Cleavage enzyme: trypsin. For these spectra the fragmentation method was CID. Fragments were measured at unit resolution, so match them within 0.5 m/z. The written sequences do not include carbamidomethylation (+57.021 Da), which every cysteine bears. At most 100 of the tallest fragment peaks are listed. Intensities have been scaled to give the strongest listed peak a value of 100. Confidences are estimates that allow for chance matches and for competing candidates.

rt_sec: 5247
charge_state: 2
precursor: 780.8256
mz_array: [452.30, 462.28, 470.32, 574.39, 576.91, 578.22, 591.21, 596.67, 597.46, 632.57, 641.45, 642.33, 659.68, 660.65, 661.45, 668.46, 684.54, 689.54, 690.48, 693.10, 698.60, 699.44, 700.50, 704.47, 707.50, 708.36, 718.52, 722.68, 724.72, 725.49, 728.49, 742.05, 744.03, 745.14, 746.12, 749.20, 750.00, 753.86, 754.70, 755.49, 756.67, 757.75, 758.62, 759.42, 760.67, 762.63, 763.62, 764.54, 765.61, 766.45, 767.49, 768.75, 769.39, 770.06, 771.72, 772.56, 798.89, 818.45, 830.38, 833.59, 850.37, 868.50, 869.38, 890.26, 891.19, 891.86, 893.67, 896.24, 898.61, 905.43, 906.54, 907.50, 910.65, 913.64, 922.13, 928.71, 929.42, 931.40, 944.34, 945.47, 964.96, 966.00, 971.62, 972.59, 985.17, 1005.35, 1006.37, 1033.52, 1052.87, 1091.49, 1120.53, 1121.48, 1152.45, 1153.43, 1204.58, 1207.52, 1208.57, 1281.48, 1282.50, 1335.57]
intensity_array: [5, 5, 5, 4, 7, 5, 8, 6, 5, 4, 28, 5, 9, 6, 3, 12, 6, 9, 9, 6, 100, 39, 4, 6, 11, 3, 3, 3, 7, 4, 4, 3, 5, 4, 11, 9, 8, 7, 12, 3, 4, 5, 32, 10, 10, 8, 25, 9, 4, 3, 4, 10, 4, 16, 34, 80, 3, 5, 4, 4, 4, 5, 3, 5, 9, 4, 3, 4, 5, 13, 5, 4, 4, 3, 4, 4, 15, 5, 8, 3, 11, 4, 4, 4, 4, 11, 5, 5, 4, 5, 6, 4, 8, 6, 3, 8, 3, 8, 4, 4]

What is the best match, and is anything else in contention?
1) [Gln->pyro-Glu]-QEGATFNHHFENF, very strong, 99%

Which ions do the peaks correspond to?
- y6, 830.38
- y7, 944.34
- y8, 1091.49
- b5, 470.32
- b8, 868.50
- b9, 1005.35
- b10, 1152.45
- b11, 1281.48
- b11^2, 641.45
- b12^2, 698.60
- b5-H2O, 452.30
- b8-H2O, 850.37
- precursor-H2O^2, 771.72
- b8 13C, 869.38
- y7 13C, 945.47
- b9 13C, 1006.37
- b10 13C, 1153.43
- b11 13C, 1282.50

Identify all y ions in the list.
y6, y7 and y8.

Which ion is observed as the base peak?
The signal at m/z 698.60 is annotated b12^2: the first 12 residues (QEGATFNHHFEN), charge 2+.

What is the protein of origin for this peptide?
NAD(P)H oxidase (H2O2-forming) (CGI_10028411, K1QU47), residues 1812 to 1824 (not unique: other genes encoding it, 7).